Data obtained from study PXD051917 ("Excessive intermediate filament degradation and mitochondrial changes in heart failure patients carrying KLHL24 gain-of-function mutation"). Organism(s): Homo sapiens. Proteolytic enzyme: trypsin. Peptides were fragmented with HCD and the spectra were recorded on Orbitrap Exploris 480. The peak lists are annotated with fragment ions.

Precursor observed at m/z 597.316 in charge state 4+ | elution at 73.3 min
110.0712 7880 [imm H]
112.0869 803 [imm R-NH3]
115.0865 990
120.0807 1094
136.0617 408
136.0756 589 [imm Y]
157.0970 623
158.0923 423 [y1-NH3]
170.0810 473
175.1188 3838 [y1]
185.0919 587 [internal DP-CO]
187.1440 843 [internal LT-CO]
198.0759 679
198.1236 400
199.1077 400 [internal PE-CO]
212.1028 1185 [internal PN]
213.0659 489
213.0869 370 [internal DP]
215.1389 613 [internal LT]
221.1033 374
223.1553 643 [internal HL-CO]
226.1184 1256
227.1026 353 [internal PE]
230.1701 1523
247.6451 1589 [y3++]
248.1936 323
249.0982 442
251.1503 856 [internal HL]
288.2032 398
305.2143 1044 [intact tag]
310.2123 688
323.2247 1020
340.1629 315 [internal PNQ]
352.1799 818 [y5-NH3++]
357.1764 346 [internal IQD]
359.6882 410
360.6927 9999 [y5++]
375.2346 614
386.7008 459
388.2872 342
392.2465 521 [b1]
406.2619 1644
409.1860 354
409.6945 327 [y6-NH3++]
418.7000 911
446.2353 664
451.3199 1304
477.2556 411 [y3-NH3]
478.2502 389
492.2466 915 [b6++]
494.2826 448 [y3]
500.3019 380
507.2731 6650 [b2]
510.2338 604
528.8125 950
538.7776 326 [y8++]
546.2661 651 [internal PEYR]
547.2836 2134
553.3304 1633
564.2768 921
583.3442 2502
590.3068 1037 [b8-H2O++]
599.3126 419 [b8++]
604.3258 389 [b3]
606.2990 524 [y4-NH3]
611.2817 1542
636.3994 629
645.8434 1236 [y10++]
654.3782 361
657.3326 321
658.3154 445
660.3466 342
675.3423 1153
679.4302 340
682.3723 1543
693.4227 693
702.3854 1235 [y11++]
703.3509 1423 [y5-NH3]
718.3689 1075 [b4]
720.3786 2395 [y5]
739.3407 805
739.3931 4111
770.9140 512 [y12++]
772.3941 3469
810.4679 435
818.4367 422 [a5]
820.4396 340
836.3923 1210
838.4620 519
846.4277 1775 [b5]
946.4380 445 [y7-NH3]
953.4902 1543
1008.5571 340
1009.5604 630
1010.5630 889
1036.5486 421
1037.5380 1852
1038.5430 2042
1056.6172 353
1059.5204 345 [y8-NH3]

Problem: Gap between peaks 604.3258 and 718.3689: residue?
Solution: The spacing comes out at 114.0431. That corresponds to asparagine (N), residue mass 114.0429.

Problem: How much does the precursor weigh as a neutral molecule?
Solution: The value is 2385.235 Da, the product of (m/z − 1.00728) and 4.

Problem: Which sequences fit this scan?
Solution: (tmtpro)-SDPNQHLTIIQDPEYRR 0.99
Looks chimeric with: (tmtpro)-TFEGVDPQTTSM(ox)R [z=3] - y3 409.1860, y4 510.2338, b2 553.3304, y5 611.2817, b3 682.3723, y6 739.3407, b4 739.3931, y7 836.3923, b5 838.4620, b6 953.4902